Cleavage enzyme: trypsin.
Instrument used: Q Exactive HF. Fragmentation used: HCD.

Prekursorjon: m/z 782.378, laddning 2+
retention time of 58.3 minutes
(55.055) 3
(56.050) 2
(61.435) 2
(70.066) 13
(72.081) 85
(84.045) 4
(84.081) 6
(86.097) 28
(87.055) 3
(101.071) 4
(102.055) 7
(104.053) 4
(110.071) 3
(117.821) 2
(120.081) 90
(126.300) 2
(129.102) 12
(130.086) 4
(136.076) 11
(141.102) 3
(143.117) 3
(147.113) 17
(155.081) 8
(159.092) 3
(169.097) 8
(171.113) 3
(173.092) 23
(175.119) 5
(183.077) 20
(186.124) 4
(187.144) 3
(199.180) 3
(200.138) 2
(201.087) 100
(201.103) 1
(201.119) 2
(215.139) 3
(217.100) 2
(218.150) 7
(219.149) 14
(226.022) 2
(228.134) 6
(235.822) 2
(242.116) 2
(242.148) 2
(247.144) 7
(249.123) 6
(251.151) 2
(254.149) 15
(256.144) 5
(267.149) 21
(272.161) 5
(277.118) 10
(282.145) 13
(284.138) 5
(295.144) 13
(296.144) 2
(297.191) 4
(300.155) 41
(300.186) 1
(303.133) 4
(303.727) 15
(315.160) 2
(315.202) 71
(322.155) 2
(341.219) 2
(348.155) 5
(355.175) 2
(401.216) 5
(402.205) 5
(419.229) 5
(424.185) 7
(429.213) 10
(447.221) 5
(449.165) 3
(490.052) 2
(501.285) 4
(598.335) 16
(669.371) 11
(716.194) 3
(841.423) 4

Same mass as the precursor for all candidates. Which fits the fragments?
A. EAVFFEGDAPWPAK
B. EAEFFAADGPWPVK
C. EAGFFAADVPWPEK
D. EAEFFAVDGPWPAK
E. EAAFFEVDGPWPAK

Answer: A (EAVFFEGDAPWPAK). Count of matched b and y ions: 10 for A, 2 for B, 2 for C, 6 for D and 6 for E.

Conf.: very high, 99%
Peak assignments:
m/z 70.066: immonium P
m/z 72.081: immonium V
m/z 84.045: immonium E-H2O
m/z 84.081: immonium K-NH3
m/z 102.055: a1
m/z 120.081: immonium F
m/z 129.102: y1-H2O
m/z 130.086: y1-NH3
m/z 141.102: internal AP-CO
m/z 143.117: internal AV-CO
m/z 147.113: y1
m/z 159.092: immonium W
m/z 169.097: internal AP
m/z 171.113: internal AV
m/z 173.092: a2
m/z 183.077: b2-H2O
m/z 200.138: y2-H2O
m/z 201.087: b2
m/z 218.150: y2
m/z 219.149: internal VF-CO
m/z 247.144: internal VF
m/z 249.123: internal FE-CO
m/z 256.144: internal PW-CO
m/z 267.149: internal FF-CO
m/z 272.161: a3
m/z 277.118: internal FE
m/z 282.145: b3-H2O
m/z 284.138: internal PW
m/z 295.144: internal FF
m/z 297.191: y3-H2O
m/z 300.155: b3
m/z 315.202: y3
m/z 355.175: internal APW
m/z 419.229: a4
m/z 424.185: internal FFE
m/z 429.213: b4-H2O
m/z 447.221: b4
m/z 449.165: internal FEGD
m/z 501.285: y4
m/z 598.335: y5
m/z 669.371: y6
m/z 841.423: y8